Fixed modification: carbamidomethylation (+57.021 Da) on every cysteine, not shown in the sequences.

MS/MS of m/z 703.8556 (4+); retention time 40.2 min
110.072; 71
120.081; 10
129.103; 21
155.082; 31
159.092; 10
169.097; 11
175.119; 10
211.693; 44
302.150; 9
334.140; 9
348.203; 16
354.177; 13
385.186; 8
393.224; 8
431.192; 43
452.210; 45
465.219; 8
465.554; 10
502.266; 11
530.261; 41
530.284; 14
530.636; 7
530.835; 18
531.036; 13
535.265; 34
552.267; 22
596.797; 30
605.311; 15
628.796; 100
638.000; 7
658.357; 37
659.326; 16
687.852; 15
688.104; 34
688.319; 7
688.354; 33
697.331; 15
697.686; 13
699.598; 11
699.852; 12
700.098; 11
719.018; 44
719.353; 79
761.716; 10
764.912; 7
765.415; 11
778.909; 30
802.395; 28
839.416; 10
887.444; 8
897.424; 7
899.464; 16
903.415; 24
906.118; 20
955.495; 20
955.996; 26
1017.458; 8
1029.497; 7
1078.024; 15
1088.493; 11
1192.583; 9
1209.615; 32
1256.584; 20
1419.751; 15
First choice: PGFEVKPPELDPLHPAANPM[Oxidation]EHFAR (prob. 99%)
PTMs: oxidation on M20
Precursor error: +4.6 ppm
Bonds covered: 16 of 24
Species: Homo sapiens
Order not shown by the fragments: P1-G2, P8-D11, P12-L13, P15-A16, P19-M20, F23-A24
Fragment matches: 110.072 is immonium H; 120.081 is immonium F; 155.082 is b2; 169.097 is internal PA; 175.119 is y1; 302.150 is b3; 334.140 is internal GFE; 348.203 is internal PLH; 354.177 is internal PAAN; 393.224 is y3; 431.192 is b4; 452.210 is y7²⁺; 465.219 is y12³⁺; 465.554 is y12³⁺ isotope; 502.266 is a5; 530.261 is b5; 530.284 is y4; 535.265 is y14³⁺; 552.267 is internal PPELD; 596.797 is b11-NH3²⁺; 605.311 is b11²⁺; 628.796 is y11²⁺; 658.357 is b6; 659.326 is y5; 687.852 is prec-CH4SO⁴⁺; 688.104 is prec-CH4SO⁴⁺ isotope; 688.319 is y12-H2O²⁺; 688.354 is prec-CH4SO⁴⁺ 2nd isotope; 697.331 is y12²⁺; 699.598 is prec-NH3⁴⁺; 699.852 is prec-NH3⁴⁺ isotope; 700.098 is prec-NH3⁴⁺ 2nd isotope; 719.018 is y19³⁺; 719.353 is y19³⁺ isotope; 761.716 is b21³⁺; 778.909 is b14²⁺; 802.395 is y14²⁺; 839.416 is y7-CH4SO; 903.415 is y7; 955.495 is b18²⁺; 955.996 is b18²⁺ isotope; 1017.458 is y8; 1029.497 is y18²⁺; 1078.024 is y19²⁺; 1088.493 is y9; 1192.583 is b11-NH3; 1209.615 is b11; 1256.584 is y11; 1419.751 is b13

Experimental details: The sample derives from Homo sapiens. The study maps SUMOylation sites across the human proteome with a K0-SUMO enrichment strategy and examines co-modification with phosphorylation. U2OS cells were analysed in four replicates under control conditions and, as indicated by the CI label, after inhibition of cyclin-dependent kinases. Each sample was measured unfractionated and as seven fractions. Conditions of this sample: strain: U2OS; material: cells; extract: SUMO-modified peptides enriched; method: Q Exactive HF, fractionated; fraction: fraction 5. The digestion used trypsin. The peptide ions were fragmented by HCD.